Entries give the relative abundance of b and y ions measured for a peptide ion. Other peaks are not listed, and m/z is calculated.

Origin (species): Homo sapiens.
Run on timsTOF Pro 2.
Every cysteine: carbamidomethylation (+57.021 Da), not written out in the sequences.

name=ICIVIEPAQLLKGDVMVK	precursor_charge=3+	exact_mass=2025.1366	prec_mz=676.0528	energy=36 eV
Product m/z	norm. int.	Annotation
274.122	443	b2
377.222	443	y3
387.206	573	b3
388.720	520	y7^2+
476.290	195	y4
486.274	514	b4
565.834	804	y10^2+
591.317	301	y5
601.352	390	y11^2+
648.339	816	y6
649.879	828	y12^2+
714.400	639	y13^2+
728.401	473	b6
770.942	999	y14^2+
775.934	532	b14^2+
776.433	431	y7
820.476	757	y15^2+
825.454	213	b7
825.468	384	b15^2+
877.018	958	y16^2+
889.518	402	y8
957.034	438	y17^2+
1002.602	337	y9
1130.660	148	y10
1137.634	195	b10
1201.697	337	y11
1298.750	420	y12
1427.793	325	y13
1639.945	242	y15
$$$$

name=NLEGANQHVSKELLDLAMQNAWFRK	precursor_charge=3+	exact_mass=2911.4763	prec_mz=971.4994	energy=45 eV
Product m/z	norm. int.	Annotation
228.134	377	b2
450.282	488	y3
485.235	318	b5
632.835	747	y10^2+
636.362	599	y4
654.321	999	b12^2+
707.399	599	y5
710.863	496	b13^2+
821.442	326	y6
864.396	355	b8
881.460	859	b16^2+
949.500	377	y7
963.464	474	b9
975.517	178	y16^2+
1080.541	518	y8
1151.578	67	y9
1178.591	385	b11
1250.150	340	y21^2+
1264.662	333	y10
1278.661	703	y22^2+
1305.642	599	b23^2+
1307.634	370	b12
1343.182	355	y23^2+
1379.689	414	y11
$$$$

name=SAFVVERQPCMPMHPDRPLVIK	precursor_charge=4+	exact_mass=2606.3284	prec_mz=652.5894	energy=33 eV
Product m/z	norm. int.	Annotation
260.197	999	y2
306.145	831	b3
359.265	893	y3
405.213	787	b4
459.246	849	b8^2+
469.295	725	y8^2+
504.282	583	b5
569.402	716	y5
651.871	707	y11^2+
717.391	460	y12^2+
725.503	548	y6
789.425	460	b7
797.407	707	y13^2+
840.530	557	y7
845.933	725	y14^2+
909.962	690	y15^2+
917.484	97	b8
937.583	548	y8
1052.534	813	y17^2+
1074.642	752	y9
1102.068	566	y18^2+
1174.577	327	b20^2+
1302.735	681	y11
$$$$

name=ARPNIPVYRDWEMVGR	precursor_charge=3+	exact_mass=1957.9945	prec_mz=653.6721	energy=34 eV
Product m/z	norm. int.	Annotation
331.209	516	y3
439.241	346	b4
462.249	738	y4
534.309	320	b9^2+
552.325	575	b5
591.292	450	y5
591.823	333	b10^2+
606.285	758	y9^2+
655.819	65	y10^2+
704.346	548	y11^2+
748.446	568	b7
749.383	829	b12^2+
760.888	999	y12^2+
777.371	594	y6
814.904	646	b13^2+
817.909	555	y13^2+
864.438	379	b14^2+
866.435	561	y14^2+
892.398	294	y7
892.949	137	b15^2+
911.510	392	b8
$$$$

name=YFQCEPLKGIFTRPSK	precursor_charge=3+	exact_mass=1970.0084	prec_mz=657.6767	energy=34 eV
Product m/z	norm. int.	Annotation
311.139	251	b2
368.211	429	y6^2+
439.198	371	b3
453.264	377	y8^2+
517.311	748	y9^2+
562.266	471	b9^2+
588.346	167	y5
622.380	999	y11^2+
686.901	392	y12^2+
692.342	476	b11^2+
728.271	314	b5
735.415	382	y6
766.916	957	y13^2+
830.946	601	y14^2+
848.499	220	y7
904.480	706	y15^2+
905.520	261	y8
938.408	340	b7
1033.615	282	y9
1066.503	225	b8
1236.608	99	b10
1243.752	261	y11
1532.825	52	y13
$$$$

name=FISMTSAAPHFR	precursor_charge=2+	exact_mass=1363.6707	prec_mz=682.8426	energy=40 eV
Product m/z	norm. int.	Annotation
261.160	833	b2
348.192	481	b3
459.246	647	y3
479.232	684	b4
556.299	518	y4
627.336	703	y5
698.373	379	y6
785.405	684	y7
886.453	999	y8
1017.493	518	y9
1104.526	546	y10
$$$$

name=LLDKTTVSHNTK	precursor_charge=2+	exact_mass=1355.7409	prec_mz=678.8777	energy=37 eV
Product m/z	norm. int.	Annotation
248.160	540	y2
362.203	893	y3
470.297	870	b4
499.262	905	y4
571.345	141	b5
586.294	623	y5
672.393	623	b6
685.363	835	y6
771.461	482	b7
786.410	729	y7
858.493	294	b8
887.458	999	y8
995.552	694	b9
1015.553	717	y9
1109.595	223	b10
1130.580	670	y10
1243.664	740	y11
$$$$

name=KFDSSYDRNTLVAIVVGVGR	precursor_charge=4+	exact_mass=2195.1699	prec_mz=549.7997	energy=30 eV
Product m/z	norm. int.	Annotation
388.230	496	y4
478.230	248	b4
487.299	999	y5
565.262	450	b5
586.367	333	y6
713.852	405	b12^2+
749.370	372	b13^2+
805.912	646	b14^2+
843.352	287	b7
855.446	457	b15^2+
$$$$

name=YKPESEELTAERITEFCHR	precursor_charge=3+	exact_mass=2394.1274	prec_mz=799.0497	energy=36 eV
Product m/z	norm. int.	Annotation
292.166	201	b2
518.261	98	b4
605.293	98	b5
619.277	140	y4
734.336	70	b6
766.886	281	y12^2+
888.936	160	b15^2+
895.928	232	y14^2+
939.444	133	y15^2+
1003.965	215	y16^2+
1052.492	999	y17^2+
1077.510	289	b9
1116.539	127	y18^2+
$$$$

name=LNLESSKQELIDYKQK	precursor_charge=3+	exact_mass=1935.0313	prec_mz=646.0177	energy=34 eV
Product m/z	norm. int.	Annotation
228.134	694	b2
557.293	740	b5
566.330	453	y4
681.357	675	y5
733.896	592	y12^2+
794.441	574	y6
798.417	462	y13^2+
854.959	860	y14^2+
907.525	999	y7
1142.605	509	b10
$$$$